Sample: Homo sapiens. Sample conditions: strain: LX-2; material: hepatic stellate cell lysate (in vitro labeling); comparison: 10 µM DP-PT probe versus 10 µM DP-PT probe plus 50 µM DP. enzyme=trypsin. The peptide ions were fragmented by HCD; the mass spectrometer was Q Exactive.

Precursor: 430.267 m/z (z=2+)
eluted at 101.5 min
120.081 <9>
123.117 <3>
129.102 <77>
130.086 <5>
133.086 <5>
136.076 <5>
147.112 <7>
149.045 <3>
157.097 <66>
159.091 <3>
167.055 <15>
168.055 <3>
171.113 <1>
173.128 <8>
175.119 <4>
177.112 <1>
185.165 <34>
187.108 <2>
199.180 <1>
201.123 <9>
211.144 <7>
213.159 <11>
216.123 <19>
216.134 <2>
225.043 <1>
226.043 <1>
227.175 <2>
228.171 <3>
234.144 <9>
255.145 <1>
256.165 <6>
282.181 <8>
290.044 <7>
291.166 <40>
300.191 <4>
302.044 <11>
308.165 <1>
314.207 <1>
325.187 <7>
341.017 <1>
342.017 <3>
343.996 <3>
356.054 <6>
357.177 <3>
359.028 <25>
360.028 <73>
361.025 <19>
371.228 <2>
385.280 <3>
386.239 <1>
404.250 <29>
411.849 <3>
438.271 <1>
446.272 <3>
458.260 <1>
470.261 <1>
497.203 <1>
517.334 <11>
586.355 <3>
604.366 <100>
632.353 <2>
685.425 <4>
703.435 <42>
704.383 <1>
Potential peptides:
1) (+43.01)-LVSLIGSK: fairly confident, 90%
Chemical formula: C38H70N10O12; Cleavages seen: 7 of 7; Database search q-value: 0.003; Residues the ladder does not order: none
Peaks accounted for: 147.112 -> y1, 234.144 -> y2, 291.166 -> y3, 404.250 -> y4, 517.334 -> y5, 604.366 -> y6, 703.435 -> y7, 157.097 -> b1, 256.165 -> b2, 130.086 -> y1-NH3, 216.134 -> y2-H2O, 386.239 -> y4-H2O, 586.355 -> y6-H2O, 685.425 -> y7-H2O, 325.187 -> b3-H2O, 438.271 -> b4-H2O, 129.102 -> a1, 228.171 -> a2, 171.113 -> internal IG, 173.128 -> internal SL-CO, 187.108 -> internal VS, 199.180 -> internal LI-CO, 201.123 -> internal SL, 227.175 -> internal LI, 282.181 -> internal VSL-H2O, 300.191 -> internal VSL, 314.207 -> internal SLI, 371.228 -> internal SLIG